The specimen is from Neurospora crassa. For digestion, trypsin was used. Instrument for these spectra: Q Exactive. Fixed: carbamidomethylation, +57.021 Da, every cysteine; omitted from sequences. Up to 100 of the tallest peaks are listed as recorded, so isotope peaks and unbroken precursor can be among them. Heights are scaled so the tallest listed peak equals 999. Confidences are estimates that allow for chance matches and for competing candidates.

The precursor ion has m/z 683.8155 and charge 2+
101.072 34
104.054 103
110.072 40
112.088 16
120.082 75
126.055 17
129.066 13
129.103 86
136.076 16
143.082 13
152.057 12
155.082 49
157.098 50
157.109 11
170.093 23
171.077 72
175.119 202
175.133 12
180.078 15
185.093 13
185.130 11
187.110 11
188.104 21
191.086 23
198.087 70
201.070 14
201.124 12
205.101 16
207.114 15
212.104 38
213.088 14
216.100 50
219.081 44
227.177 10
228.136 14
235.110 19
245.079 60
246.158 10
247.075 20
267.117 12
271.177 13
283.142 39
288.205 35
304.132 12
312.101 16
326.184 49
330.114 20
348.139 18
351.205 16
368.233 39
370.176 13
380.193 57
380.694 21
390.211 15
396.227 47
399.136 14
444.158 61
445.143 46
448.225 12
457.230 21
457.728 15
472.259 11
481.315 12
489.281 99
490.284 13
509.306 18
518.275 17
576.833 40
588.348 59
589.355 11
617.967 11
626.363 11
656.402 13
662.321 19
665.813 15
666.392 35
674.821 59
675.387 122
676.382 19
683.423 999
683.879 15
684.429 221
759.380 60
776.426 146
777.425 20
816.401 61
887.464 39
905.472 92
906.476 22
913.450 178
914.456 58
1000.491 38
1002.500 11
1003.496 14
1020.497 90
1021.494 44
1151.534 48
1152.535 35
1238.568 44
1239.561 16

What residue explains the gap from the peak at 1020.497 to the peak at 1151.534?
Peak-to-peak difference 131.037; matches methionine (M), residue mass 131.040.

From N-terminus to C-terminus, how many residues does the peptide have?
12 residues long.

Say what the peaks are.
101.072 (a1) | 104.054 (M immonium) | 112.088 (R-17 immonium) | 157.109 (y1-18) | 175.119 (y1) | 187.110 (int SV) | 188.104 (a2) | 191.086 (int SM-28) | 198.087 (b2-18) | 201.070 (int SM-18) | 216.100 (b2) | 219.081 (int SM) | 228.136 (int NL) | 245.079 (int DE) | 247.075 (int MD) | 271.177 (y2-17) | 288.205 (y2) | 330.114 (b3-17) | 444.158 (b4-18) | 445.143 (b4-17) | 472.259 (y4-17) | 489.281 (y4) | 490.284 (y4 isotope) | 588.348 (y5) | 589.355 (y5 isotope) | 674.821 (precursor-18^2) | 675.387 (y6) | 776.426 (y7) | 777.425 (y7 isotope) | 887.464 (y8-18) | 905.472 (y8) | 906.476 (y8 isotope) | 1002.500 (y9-18) | 1003.496 (y9-18 isotope) | 1020.497 (y9) | 1021.494 (y9 isotope) | 1151.534 (y10) | 1152.535 (y10 isotope) | 1238.568 (y11) | 1239.561 (y11 isotope)

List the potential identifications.
QSMDETSVSNLR
Estimated confidence: firm, 99%

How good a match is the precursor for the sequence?
Referenced to the computed m/z of 683.8170, the error is -2.2 ppm.

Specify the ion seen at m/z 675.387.
m/z 675.387, ion y6, the last 6 residues (SVSNLR), charge 1+.

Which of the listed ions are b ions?
b2.

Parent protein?
NCA2-domain-containing protein (NCU06403, Q7S9E4), residues 214 to 225.